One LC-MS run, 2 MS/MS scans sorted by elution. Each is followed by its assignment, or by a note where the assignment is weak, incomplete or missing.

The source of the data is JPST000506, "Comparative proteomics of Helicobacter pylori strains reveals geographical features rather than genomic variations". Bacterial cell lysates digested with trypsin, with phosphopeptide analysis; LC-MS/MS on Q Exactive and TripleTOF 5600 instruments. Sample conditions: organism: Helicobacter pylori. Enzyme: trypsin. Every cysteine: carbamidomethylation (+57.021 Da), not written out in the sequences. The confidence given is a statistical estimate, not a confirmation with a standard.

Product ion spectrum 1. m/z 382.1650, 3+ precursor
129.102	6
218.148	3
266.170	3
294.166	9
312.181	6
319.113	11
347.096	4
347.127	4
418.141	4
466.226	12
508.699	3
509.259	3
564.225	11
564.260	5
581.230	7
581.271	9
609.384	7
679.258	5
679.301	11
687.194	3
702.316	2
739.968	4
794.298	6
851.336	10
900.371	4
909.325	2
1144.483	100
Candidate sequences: no reliable match

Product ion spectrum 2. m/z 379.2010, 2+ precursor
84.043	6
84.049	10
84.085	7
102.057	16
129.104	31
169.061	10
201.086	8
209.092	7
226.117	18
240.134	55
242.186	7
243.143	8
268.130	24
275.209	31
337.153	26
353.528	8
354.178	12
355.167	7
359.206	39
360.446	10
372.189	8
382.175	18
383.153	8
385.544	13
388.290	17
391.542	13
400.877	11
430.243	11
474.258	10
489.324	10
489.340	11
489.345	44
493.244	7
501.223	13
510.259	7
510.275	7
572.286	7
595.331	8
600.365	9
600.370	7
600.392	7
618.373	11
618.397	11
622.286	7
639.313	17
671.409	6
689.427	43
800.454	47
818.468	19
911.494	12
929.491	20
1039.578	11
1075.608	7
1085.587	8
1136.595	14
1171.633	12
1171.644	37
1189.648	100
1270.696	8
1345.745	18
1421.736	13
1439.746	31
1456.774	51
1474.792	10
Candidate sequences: no reliable match